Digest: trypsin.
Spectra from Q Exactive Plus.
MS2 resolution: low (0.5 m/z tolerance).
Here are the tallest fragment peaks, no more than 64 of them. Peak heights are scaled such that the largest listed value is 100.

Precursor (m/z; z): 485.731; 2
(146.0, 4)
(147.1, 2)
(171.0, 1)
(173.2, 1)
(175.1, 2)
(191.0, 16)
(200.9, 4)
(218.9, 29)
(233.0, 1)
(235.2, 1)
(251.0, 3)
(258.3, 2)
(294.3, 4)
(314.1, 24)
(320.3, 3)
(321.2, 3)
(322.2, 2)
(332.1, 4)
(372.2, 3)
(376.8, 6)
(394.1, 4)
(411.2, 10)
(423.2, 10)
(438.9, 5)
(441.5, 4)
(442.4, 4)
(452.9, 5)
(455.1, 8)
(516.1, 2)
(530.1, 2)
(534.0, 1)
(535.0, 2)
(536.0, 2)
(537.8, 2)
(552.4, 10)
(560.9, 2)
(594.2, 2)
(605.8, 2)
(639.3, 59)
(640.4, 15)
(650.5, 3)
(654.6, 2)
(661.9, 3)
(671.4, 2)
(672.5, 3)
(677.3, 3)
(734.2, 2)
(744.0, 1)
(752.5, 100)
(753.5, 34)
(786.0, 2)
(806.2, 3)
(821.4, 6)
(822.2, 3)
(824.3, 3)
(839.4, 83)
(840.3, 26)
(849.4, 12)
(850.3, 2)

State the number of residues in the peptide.
8 residues.

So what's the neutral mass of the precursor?
969.447 Da, found by subtracting 1.00728 from the m/z and multiplying the difference by 2.

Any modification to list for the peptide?
Negative.

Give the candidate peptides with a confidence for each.
MSLSEFEK - almost certain, 99%

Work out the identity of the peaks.
| m/z | ion |
|---|---|
| 147.1 | y1+ |
| 191.0 | a2+ |
| 218.9 | b2+ |
| 314.1 | b3-H2O+ |
| 320.3 | y5++ |
| 332.1 | b3+ |
| 376.8 | y6++ |
| 411.2 | y7-H2O++ |
| 423.2 | y3+ |
| 639.3 | y5+ |
| 640.4 | y5+ iso1 |
| 677.3 | b6-H2O+ |
| 752.5 | y6+ |
| 753.5 | y6+ iso1 |
| 806.2 | b7-H2O+ |
| 821.4 | y7-H2O+ |
| 822.2 | y7-H2O+ iso1 |
| 824.3 | b7+ |
| 839.4 | y7+ |
| 840.3 | y7+ iso1 |

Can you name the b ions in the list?
b2, b3 and b7.

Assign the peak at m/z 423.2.
Peak m/z 423.2 -> y3+: the last 3 residues (FEK), charge 1+.

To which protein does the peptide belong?
DNA topoisomerase 4 subunit A (parC, Q45066), residues 718 to 725.

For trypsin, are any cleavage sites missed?
None were missed.